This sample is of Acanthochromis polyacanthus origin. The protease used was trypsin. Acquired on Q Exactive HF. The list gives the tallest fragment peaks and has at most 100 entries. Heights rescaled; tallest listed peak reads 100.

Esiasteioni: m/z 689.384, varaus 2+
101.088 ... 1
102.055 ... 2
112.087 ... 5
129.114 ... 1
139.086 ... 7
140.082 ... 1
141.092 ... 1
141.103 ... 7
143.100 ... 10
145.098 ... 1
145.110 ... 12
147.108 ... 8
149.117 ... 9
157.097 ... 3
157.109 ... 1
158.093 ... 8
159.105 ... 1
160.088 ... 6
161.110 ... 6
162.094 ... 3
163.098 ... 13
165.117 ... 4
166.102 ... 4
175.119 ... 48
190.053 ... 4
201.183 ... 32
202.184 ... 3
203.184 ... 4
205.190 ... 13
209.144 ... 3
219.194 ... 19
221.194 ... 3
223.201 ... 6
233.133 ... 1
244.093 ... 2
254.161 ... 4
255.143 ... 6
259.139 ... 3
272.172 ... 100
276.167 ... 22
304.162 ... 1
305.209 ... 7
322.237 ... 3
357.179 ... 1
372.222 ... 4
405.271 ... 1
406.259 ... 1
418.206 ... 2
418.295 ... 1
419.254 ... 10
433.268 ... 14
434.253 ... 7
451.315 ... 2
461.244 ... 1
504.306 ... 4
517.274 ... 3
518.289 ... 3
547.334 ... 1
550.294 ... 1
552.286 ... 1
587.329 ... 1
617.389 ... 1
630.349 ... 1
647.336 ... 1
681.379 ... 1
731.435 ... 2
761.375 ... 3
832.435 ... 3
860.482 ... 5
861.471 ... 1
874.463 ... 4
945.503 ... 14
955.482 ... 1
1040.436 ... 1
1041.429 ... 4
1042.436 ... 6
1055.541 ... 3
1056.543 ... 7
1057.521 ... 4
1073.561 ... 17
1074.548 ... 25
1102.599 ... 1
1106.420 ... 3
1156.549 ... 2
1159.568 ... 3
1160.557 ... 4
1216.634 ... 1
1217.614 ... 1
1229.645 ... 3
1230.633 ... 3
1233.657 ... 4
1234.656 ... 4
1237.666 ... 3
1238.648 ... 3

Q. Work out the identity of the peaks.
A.
| m/z | ion |
|---|---|
| 175.12 | y1 +R |
| 276.17 | y2 +T |
| 518.29 | y4 +IE |
| 647.34 | y5 +E |
| 761.38 | y6 +N |
| 874.46 | y7 +L |
| 945.50 | y8 +A |
| 433.27 | b1 +[iTRAQ8plex]-Q |
| 504.31 | b2 +A |
| 617.39 | b3 +L |
| 731.44 | b4 +N |
| 860.48 | b5 +E |
| 1102.60 | b7 +IE |
| 157.11 | y1-H2O |
| 158.09 | y1-NH3 |
| 259.14 | y2-NH3 |
| 405.27 | a1 |
| 357.18 | internal LNE |
| 102.06 | imm(E) |
| 112.09 | imm(R-NH3) |
| 129.11 | imm(R) |

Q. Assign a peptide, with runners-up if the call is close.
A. [iTRAQ8plex]-QALNEIETR
How sure: 0.99
Could also be: nothing close

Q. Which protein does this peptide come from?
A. Syntaxin-1B (A0A3Q1HTA1), residues 192 to 200.